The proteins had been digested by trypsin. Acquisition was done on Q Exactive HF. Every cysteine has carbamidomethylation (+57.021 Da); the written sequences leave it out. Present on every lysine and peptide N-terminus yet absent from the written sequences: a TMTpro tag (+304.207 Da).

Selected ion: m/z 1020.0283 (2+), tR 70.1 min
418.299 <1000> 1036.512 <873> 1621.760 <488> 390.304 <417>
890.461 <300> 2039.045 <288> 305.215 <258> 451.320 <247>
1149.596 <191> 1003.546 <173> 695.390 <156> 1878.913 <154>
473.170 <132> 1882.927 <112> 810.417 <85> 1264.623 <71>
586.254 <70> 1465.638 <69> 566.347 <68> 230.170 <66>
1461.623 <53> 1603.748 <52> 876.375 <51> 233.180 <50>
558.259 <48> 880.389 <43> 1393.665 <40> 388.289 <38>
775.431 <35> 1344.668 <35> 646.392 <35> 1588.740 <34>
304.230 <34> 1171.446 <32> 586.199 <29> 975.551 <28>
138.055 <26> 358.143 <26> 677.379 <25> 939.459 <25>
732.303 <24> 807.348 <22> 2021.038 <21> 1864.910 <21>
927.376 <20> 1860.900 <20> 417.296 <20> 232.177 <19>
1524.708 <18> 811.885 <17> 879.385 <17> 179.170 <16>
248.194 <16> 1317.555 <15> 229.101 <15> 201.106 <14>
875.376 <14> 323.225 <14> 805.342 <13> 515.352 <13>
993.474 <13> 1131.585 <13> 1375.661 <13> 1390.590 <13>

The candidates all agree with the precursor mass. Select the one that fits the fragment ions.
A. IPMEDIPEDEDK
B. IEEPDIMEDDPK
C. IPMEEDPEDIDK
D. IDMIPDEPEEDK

A, peptide IPMEDIPEDEDK.

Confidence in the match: 0.99
Identified fragments:
- 201.106: int(PM-CO)
- 229.101: int(PM)
- 305.215: tag ion
- 358.143: int(PME)
- 390.304: a1
- 418.299: b1
- 451.320: y1
- 473.170: int(PMED)
- 515.352: b2
- 566.347: y2
- 586.199: int(PEDED)
- 586.254: int(PMEDI)
- 646.392: b3
- 677.379: y3-H2O
- 695.390: y3
- 775.431: b4
- 810.417: y4
- 890.461: b5
- 939.459: y5
- 975.551: a6
- 1003.546: b6
- 1036.512: y6
- 1131.585: y7-H2O
- 1149.596: y7
- 1264.623: y8
- 1344.668: b9
- 1375.661: y9-H2O
- 1393.665: y9
- 1524.708: y10
- 1588.740: b11
- 1603.748: y11-H2O
- 1621.760: y11
- 2039.045: parent